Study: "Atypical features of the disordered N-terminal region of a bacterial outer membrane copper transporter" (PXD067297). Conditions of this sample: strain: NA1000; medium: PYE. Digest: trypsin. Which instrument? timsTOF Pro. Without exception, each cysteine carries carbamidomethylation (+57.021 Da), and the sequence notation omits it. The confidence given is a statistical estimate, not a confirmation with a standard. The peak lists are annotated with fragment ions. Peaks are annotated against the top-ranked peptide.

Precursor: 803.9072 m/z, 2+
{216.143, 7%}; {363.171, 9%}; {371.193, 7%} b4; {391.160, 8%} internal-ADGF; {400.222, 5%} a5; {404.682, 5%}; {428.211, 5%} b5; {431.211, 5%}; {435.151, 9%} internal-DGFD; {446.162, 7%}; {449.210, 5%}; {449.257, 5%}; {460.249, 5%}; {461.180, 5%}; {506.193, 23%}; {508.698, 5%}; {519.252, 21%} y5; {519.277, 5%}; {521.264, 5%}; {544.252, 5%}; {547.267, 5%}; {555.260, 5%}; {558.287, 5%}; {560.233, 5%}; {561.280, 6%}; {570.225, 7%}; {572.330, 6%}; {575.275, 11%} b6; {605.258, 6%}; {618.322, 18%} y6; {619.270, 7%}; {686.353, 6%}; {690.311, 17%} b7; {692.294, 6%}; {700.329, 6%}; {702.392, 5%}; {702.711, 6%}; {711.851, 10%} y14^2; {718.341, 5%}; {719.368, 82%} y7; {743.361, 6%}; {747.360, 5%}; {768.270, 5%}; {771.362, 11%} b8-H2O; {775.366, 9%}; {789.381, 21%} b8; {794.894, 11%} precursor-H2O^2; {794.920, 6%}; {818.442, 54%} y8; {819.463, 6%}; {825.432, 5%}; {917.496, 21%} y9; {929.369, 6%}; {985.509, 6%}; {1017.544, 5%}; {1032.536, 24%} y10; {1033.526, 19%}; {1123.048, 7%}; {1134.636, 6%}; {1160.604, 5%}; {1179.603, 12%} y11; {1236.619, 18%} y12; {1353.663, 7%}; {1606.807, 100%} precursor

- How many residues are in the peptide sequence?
  It contains 16 residues.

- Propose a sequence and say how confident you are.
  ALADGFDVVTVAEGSR
Probability correct: 0.99

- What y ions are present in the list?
  y5, y6, y7, y8, y9, y10, y11, y12 and y14.